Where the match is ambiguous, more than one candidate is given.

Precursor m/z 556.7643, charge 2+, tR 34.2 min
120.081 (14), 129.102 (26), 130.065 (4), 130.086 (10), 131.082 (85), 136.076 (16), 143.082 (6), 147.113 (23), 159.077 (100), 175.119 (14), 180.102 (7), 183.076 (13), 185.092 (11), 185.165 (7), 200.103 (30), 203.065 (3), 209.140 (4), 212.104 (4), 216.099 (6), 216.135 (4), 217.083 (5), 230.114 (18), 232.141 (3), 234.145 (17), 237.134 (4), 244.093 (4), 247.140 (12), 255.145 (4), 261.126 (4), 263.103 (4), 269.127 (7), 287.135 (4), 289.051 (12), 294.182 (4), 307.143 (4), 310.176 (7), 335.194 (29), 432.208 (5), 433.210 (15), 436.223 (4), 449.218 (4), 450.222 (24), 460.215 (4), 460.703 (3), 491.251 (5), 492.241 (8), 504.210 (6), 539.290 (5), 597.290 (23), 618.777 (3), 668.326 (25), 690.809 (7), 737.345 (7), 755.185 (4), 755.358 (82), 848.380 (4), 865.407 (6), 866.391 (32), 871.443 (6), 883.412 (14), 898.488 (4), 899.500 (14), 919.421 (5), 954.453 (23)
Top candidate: SAAQSAFDTSK [almost certain, 99%]
Mods: none; Error: -0.5 ppm; Explained intensity: 75%; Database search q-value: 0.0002; Order not fixed by the main ion series: S1-A2
Marked peaks: 159.077 [b2] | 131.082 [a2] | 755.358 [y7] | 866.391 [y8-NH3] | 200.103 [int. AQ] | 335.194 [y3] | 129.102 [y1-H2O] | 668.326 [y6] | 450.222 [y4] | 147.113 [y1] | 597.290 [y5] | 954.453 [y9] | 230.114 [b3] | 234.145 [y2] | 433.210 [y8-H2O^2] | 120.081 [imm. F] | 883.412 [y8] | 130.086 [y1-NH3] | 737.345 [y7-H2O] | 269.127 [int. AQS-H2O] | 216.099 [int. QS] | 143.082 [int. AA] | 865.407 [y8-H2O] | 217.083 [int. DT] | 432.208 [y4-H2O] | 212.104 [b3-H2O] | 216.135 [y2-H2O] | 287.135 [int. AQS] | 263.103 [int. FD]

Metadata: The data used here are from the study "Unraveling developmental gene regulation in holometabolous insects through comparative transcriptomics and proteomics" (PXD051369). The sample under study is from Bombyx mori. Sample details: material: whole animal; time: egg, freshly laid (white); stage: egg. enzyme=trypsin. These are HCD spectra acquired on Orbitrap Exploris 480.